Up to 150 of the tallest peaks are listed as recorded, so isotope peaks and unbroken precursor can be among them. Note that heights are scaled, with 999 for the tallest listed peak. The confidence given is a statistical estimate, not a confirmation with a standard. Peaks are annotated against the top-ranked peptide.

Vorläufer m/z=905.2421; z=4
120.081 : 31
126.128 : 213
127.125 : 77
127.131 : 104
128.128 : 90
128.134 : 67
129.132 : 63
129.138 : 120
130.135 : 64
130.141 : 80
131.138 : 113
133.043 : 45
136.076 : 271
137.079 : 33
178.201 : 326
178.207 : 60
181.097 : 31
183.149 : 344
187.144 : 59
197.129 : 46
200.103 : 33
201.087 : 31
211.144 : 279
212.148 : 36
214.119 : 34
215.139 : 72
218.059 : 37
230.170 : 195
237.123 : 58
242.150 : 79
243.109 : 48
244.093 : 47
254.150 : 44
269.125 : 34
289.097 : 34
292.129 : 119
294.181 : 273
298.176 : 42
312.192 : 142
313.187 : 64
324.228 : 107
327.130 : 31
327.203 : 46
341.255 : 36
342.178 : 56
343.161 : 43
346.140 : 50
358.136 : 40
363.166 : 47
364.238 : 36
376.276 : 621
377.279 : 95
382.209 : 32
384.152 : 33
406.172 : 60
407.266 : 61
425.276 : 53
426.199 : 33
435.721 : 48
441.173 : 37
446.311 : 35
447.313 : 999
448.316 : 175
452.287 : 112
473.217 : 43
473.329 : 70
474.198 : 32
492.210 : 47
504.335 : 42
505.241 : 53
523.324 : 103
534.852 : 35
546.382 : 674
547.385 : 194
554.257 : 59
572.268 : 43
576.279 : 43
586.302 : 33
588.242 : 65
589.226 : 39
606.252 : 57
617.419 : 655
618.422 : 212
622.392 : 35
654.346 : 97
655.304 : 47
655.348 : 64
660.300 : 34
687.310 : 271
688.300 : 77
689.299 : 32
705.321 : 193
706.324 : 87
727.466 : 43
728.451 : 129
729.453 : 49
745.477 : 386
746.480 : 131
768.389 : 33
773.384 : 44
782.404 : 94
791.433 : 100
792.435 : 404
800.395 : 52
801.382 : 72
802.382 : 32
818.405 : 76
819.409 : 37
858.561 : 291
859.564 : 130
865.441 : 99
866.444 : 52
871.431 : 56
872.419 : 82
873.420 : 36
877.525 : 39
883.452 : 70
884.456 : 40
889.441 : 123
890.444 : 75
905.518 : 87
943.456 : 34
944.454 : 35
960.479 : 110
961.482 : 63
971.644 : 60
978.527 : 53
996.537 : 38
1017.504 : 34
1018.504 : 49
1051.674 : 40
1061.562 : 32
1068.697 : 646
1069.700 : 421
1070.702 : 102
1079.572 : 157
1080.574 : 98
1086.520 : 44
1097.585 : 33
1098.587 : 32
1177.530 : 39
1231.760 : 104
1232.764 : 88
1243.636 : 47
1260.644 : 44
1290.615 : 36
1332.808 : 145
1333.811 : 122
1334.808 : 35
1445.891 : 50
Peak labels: {"126.128": "reporter", "127.125": "reporter", "127.131": "reporter", "128.128": "reporter", "128.134": "reporter", "129.132": "reporter", "129.138": "reporter", "130.135": "reporter", "130.141": "reporter", "131.138": "reporter", "133.043": "immonium C(cam)", "136.076": "immonium Y", "137.079": "immonium Y 13C", "183.149": "int IP-CO", "187.144": "int LT-CO", "197.129": "int LT-H2O", "200.103": "int QA", "201.087": "b2+", "211.144": "int IP", "212.148": "int IP 13C", "214.119": "int NV", "215.139": "int LT", "218.059": "int GC[Carbamidomethyl]", "230.170": "cleaved tag", "242.150": "int LQ", "243.109": "int QN", "244.093": "int DQ", "289.097": "int AGC[Carbamidomethyl]", "292.129": "int YQ", "294.181": "int PLT-H2O", "312.192": "int PLT", "313.187": "int LQA", "324.228": "int IPL", "327.203": "int NVL", "342.178": "int QNV", "343.161": "int LGGD", "346.140": "b3-H2O+", "358.136": "int GGDQ", "363.166": "int AYQ", "376.276": "y1+", "377.279": "y1+ 13C", "406.172": "int YQN", "425.276": "int IPLT", "447.313": "y2+", "448.316": "y2+ 13C", "452.287": "int PILQ", "474.198": "b4-H2O+", "492.210": "b4+", "505.241": "int YQNV", "523.324": "int PILQA", "534.852": "y8++", "546.382": "y3+", "547.385": "y3+ 13C", "588.242": "b5-H2O+", "589.226": "b5-NH3+", "606.252": "b5+", "617.419": "y4+", "618.422": "y4+ 13C", "622.392": "int PILQAV", "687.310": "b6-H2O+", "688.300": "b6-NH3+", "689.299": "b6-NH3+ 13C", "705.321": "b6+", "706.324": "b6+ 13C", "728.451": "y5-NH3+", "729.453": "y5-NH3+ 13C", "745.477": "y5+", "746.480": "y5+ 13C", "800.395": "b7-H2O+", "801.382": "b7-NH3+", "802.382": "b7-NH3+ 13C", "818.405": "b7+", "819.409": "b7+ 13C", "858.561": "y6+", "859.564": "y6+ 13C", "871.431": "b8-H2O+", "872.419": "b8-NH3+", "873.420": "b8-NH3+ 13C", "889.441": "b8+", "890.444": "b8+ 13C", "943.456": "b9-NH3+", "944.454": "b9-NH3+ 13C", "960.479": "b9+", "961.482": "b9+ 13C", "971.644": "y7+", "1017.504": "b10+", "1051.674": "y8-NH3+", "1068.697": "y8+", "1069.700": "y8+ 13C", "1070.702": "y8+ 13C2", "1177.530": "b11+", "1231.760": "y9+", "1232.764": "y9+ 13C", "1290.615": "b12+", "1332.808": "y10+", "1333.811": "y10+ 13C", "1334.808": "y10+ 13C2", "1445.891": "y11+"}
Proposed sequence: EAYQNVLAAGC[Carbamidomethyl]IPLTLGGDQTITYPILQAVAK[TMT6plex]
Chance of being right: 99%
Modified residues: carbamidomethylation on C11 and a TMT 6/10/11-plex tag on K32; Precursor error: +0.4 ppm; Bond coverage: 21 of 31; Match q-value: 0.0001; From protein: Guanidino acid hydrolase, mitochondrial (Agmat, A2AS89); Residues: 149-180; Species: Mus musculus; Neutral mass: 3616.939 Da; Order not shown by the fragments: E1-A2, Y3-Q4, P13-T21

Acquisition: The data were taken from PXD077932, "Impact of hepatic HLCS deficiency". Source organism: Mus musculus. Recorded for this sample: run type: fraction series; material: liver; genotype: Hlcs floxed; time: 24 h fasted; tmt mix: eGFP-injected control and iCre-injected Hlcs liver knockout; fraction: 9. Protease for the digest: trypsin. Acquisition: HCD on Orbitrap Fusion Lumos.